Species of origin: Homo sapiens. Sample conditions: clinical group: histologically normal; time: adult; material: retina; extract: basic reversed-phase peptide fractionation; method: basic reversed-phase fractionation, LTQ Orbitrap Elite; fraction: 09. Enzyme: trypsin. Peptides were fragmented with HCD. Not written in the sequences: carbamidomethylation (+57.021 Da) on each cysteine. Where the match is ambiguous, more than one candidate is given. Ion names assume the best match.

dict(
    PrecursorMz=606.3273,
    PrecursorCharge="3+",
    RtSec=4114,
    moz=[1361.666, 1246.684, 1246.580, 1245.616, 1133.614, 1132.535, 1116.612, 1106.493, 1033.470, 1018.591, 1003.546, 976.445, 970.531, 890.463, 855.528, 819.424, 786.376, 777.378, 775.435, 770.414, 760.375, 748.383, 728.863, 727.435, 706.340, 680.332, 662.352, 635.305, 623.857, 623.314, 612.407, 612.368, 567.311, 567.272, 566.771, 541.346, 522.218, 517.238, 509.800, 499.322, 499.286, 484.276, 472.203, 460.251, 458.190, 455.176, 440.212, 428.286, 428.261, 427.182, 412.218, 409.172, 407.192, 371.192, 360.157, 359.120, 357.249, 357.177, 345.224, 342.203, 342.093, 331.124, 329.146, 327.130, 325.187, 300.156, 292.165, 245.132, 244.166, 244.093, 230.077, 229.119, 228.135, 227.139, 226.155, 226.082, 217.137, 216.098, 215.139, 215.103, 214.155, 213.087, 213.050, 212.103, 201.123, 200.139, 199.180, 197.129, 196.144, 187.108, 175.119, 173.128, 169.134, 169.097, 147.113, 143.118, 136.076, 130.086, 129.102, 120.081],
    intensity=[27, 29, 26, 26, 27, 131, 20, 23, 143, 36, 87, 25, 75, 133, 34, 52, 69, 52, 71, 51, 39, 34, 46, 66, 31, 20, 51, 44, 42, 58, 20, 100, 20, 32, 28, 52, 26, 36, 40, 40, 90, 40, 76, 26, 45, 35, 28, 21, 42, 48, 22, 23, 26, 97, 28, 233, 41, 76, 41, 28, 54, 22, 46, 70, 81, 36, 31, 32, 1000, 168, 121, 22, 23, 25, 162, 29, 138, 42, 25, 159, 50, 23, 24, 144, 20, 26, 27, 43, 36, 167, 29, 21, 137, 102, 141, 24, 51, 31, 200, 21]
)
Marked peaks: -
Rank 1: unknown
Measured neutral mass: 1815.960 Da